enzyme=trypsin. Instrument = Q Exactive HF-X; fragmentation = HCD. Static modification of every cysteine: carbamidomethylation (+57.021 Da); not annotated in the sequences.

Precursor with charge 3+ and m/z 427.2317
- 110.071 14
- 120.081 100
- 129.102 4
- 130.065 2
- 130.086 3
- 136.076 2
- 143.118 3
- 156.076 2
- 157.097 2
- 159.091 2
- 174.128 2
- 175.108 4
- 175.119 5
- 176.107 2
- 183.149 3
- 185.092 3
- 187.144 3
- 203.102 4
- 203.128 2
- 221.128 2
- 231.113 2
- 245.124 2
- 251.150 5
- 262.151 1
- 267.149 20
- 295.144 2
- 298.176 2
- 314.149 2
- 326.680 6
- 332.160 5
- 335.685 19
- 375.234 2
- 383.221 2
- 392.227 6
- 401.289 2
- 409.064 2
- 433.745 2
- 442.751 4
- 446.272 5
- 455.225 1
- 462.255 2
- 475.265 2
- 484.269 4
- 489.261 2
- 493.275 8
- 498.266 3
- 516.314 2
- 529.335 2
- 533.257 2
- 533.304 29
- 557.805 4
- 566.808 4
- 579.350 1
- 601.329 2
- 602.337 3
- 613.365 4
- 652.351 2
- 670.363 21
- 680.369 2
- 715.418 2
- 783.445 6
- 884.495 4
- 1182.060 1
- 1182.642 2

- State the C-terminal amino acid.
  It is arginine (R).

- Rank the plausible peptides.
  FFTTLHSALSR
Probability: 99%
Other possibilities: none

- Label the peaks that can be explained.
  175.119 y1, 262.151 y2, 375.234 y3, 446.272 y4, 533.304 y5, 670.363 y6, 335.685 y6^2, 783.445 y7, 392.227 y7^2, 884.495 y8, 442.751 y8^2, 493.275 y9^2, 566.808 y10^2, 295.144 b2, 245.124 y2-NH3, 652.351 y6-H2O, 326.680 y6-H2O^2, 383.221 y7-H2O^2, 433.745 y8-H2O^2, 484.269 y9-H2O^2, 557.805 y10-H2O^2, 267.149 a2, 175.108 TT-CO internal, 185.092 TT-H2O internal, 203.102 TT internal, 251.150 LH internal, 110.071 Imm-H, 120.081 Imm-F

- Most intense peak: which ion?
  The peak at m/z 120.081 is the ion Imm-F, which here means the immonium ion of phenylalanine.

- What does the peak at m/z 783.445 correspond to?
  The peak at m/z 783.445 belongs to y7, i.e. the last 7 residues (LHSALSR), charge 1+.

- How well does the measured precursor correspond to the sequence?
  Calculated m/z: 427.2313; error: +0.9 ppm.